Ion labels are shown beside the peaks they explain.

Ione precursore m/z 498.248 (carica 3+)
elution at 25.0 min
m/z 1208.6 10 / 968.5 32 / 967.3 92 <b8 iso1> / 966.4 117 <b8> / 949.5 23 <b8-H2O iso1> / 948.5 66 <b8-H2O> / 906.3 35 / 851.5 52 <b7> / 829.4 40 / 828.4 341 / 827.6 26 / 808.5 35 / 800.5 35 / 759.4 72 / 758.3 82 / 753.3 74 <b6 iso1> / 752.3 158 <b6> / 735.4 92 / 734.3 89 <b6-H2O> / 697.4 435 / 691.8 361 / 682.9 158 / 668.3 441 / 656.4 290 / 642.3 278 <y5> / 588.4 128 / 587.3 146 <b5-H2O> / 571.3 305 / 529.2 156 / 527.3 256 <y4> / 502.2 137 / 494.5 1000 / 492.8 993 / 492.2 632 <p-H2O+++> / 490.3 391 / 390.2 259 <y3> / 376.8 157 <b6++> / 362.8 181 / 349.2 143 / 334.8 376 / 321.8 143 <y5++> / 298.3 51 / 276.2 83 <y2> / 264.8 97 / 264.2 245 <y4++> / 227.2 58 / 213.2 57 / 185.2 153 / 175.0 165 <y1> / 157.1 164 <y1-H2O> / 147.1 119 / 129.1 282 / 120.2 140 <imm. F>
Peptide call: EGVRYFVDHNTR (99%)
Elemental formula: C65H97N21O20
Intensity explained: 32%
Bonds covered: 6 of 11
Neutral mass: 1491.722 Da
Stretches of unproven order: E1-F6

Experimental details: Taxonomy: Mus musculus. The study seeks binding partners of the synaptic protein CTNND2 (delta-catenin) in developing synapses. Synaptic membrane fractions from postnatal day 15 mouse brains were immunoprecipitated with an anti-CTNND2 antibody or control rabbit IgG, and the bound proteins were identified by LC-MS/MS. Sample conditions: strain: Swiss; material: brain synaptic membrane fraction; time: postnatal day 15. Protease for the digest: trypsin. For these measurements the instrument was Orbitrap Fusion and fragmentation was done by HCD. The fragment scans are low resolution (about ±0.5 m/z).